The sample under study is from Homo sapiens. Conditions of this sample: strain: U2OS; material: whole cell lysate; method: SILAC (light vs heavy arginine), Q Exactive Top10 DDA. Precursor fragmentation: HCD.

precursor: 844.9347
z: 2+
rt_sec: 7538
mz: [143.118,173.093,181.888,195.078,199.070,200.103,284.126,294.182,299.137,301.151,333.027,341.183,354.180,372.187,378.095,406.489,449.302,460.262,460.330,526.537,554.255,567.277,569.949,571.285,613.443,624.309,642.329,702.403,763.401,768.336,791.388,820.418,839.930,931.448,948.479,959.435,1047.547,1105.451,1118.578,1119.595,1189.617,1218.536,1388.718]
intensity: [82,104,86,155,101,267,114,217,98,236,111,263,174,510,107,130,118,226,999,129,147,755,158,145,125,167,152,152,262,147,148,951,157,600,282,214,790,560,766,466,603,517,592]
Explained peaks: 294.182 y(2); 567.277 y(5); 763.401 y(7); 820.418 y(8); 948.479 y(9); 1047.547 y(10); 1118.578 y(11); 1189.617 y(12); 1388.718 y(14); 173.093 b(2); 301.151 b(3); 372.187 b(4); 571.285 b(6); 642.329 b(7); 931.448 y(9)-NH3; 284.126 b(3)-NH3; 354.180 b(4)-H2O; 554.255 b(6)-NH3; 624.309 b(7)-H2O; 200.103 AQ internal
Top hit: TAQAQAAVQGPVGTDFK, probability 99%
Monoisotopic mass: 1687.8529 Da; Explained intensity: 60%; Bonds covered: 11 of 16; Organism: Homo sapiens; Measured neutral mass: 1687.855 Da; Order not shown by the fragments: T1-A2, P11-V12, G13-D15, F16-K17